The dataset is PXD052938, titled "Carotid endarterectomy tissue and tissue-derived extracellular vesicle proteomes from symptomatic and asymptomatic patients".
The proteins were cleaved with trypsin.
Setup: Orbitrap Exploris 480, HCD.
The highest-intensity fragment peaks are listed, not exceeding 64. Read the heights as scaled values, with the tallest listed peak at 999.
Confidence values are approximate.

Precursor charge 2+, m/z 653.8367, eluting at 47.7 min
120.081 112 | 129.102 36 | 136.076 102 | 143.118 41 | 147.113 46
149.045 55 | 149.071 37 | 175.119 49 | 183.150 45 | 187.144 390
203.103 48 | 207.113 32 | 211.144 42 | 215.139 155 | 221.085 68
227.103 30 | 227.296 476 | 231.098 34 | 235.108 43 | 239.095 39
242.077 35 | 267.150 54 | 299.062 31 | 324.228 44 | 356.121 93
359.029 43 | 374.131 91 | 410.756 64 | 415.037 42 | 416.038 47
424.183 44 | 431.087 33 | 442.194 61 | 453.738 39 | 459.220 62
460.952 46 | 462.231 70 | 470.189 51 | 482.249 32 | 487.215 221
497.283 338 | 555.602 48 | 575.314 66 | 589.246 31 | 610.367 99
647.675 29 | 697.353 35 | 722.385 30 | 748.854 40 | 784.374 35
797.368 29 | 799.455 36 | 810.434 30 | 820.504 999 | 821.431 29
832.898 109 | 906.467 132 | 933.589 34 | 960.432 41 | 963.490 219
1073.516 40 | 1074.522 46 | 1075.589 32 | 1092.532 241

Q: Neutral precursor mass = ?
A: 1305.659 Da, the result of (m/z minus 1.00728) times 2.

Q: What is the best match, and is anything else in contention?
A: TLEGPSFLSEAR
Confidence in the match: 99%
Next best: none close

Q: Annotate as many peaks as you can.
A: 120.081 Imm-F, 175.119 y1+, 187.144 a2+, 215.139 b2+, 453.738 y8++, 462.231 y4+, 482.249 y9++, 575.314 y5+, 722.385 y6+, 906.467 y8+, 963.490 y9+, 1074.522 y10-H2O+, 1092.532 y10+

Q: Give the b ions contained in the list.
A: b2.

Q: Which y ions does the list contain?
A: y1, y4, y5, y6, y8, y9 and y10.